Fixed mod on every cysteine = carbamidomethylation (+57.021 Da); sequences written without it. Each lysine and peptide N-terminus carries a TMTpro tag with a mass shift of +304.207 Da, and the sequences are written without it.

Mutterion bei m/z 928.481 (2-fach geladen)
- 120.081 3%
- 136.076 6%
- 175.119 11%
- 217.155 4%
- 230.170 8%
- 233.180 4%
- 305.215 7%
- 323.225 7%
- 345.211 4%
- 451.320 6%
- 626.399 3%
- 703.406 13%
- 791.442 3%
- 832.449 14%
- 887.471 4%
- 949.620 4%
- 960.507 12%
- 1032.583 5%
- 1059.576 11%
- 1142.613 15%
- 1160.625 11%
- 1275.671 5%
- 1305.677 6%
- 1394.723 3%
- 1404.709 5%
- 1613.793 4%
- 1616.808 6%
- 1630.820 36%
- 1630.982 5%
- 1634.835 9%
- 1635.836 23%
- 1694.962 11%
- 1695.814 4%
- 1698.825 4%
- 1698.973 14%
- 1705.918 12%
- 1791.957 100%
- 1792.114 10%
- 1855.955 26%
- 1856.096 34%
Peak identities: y1 +R at 175.119 | y7 at 791.442 | y9 +LQ at 1032.583 | y11 +NE at 1275.671 | y12 +E at 1404.709 | precursor at 1855.955 | imm F at 120.081 | whole tag at 305.215
Candidate peptides:
* M[+15.9949]ENELQGFLEVAR, probability 90%
Chemical formula: C74[13C]7H131N19[15N]2O26S | Bond coverage: 5 of 12 | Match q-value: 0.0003 | From protein: Nuclear mitotic apparatus protein 1 isoform X1 (NUMA1, A0A9F5J818) | Position in protein: 980-992 | Observed mass: 1854.947 Da | Stretches of unproven order: N3-E4, L5-Q6, G7-A12

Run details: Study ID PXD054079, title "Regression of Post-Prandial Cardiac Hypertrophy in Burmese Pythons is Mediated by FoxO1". organism=Python bivittatus. The sample: material: heart ventricle tissue; mixed: pooled feeding timepoints (TMT multiplex). The proteins were cleaved with trypsin. Instrument of acquisition: Q Exactive HF-X. Charge deconvolution was applied to those fragments whose charge was readable.